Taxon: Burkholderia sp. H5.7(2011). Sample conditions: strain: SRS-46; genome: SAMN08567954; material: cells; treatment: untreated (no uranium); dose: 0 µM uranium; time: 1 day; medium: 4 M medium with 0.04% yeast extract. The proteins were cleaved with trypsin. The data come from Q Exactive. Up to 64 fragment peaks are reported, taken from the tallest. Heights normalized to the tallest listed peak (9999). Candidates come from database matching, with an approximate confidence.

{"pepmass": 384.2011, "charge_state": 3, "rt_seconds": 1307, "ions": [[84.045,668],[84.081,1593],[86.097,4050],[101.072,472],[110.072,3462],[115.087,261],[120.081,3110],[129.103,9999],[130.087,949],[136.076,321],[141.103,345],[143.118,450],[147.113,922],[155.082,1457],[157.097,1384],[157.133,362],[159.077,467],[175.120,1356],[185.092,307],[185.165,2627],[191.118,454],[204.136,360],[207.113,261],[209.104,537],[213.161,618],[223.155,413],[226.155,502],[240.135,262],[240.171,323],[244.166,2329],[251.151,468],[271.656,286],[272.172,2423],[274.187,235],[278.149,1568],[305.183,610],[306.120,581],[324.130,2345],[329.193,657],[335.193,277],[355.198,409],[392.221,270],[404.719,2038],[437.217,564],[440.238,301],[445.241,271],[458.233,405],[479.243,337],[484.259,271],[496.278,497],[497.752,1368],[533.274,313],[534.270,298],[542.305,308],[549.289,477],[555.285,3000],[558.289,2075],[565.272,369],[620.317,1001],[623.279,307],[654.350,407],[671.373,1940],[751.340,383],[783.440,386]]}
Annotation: [(147.113, "y1"), (244.166, "y2"), (558.289, "y5"), (671.373, "y6"), (404.719, "y7²⁺"), (440.238, "y8²⁺"), (497.752, "y9²⁺"), (157.097, "b2"), (130.087, "y1-NH3"), (226.155, "y2-H2O"), (355.198, "y3-NH3"), (654.350, "y6-NH3"), (129.103, "a2"), (209.104, "AH internal"), (223.155, "HL-CO internal"), (251.151, "HL internal"), (324.130, "DAH internal"), (437.217, "DAHL internal"), (84.045, "imm E-H2O"), (84.081, "imm K-NH3"), (86.097, "imm L/I"), (101.072, "imm Q"), (110.072, "imm H")]
Suggested sequence: GVDAHLGEQPK, 0.99
Mods: none
Chemical formula: C49H79N15O17
Calculated monoisotopic mass: 1149.5778 Da
Backbone bonds with an ion: 7 of 10
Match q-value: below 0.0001
Measured neutral mass: 1149.581 Da